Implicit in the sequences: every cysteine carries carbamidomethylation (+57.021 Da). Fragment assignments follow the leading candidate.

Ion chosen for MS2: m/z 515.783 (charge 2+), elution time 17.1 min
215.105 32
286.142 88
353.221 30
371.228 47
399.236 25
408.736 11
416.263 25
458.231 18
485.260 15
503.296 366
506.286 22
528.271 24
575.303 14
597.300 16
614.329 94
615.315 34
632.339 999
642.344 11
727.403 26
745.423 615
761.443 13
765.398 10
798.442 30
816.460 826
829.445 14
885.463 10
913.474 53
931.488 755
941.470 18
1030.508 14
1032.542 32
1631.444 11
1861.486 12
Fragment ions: y5 at 632.339 | y7 at 816.460 | y8 at 931.488 | y6 at 745.423 | y4 at 503.296 | y5-H2O at 614.329 | b3 at 286.142 | y8-H2O at 913.474 | y5-NH3 at 615.315 | b2 at 215.105 | y3 at 416.263 | y3-NH3 at 399.236 | b5 at 528.271 | y7^2+ at 408.736
Sequence: VDALESQLR (very strong, 99%)
Share of listed intensity explained: 92%; Bonds covered: 6 of 8; Observed mass: 1029.551 Da; Stretches of unproven order: Q7-R9

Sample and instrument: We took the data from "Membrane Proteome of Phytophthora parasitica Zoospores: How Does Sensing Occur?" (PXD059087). In terms of species, the sample is from Phytophthora nicotianae. Digestion: trypsin. Instrument: timsTOF Pro.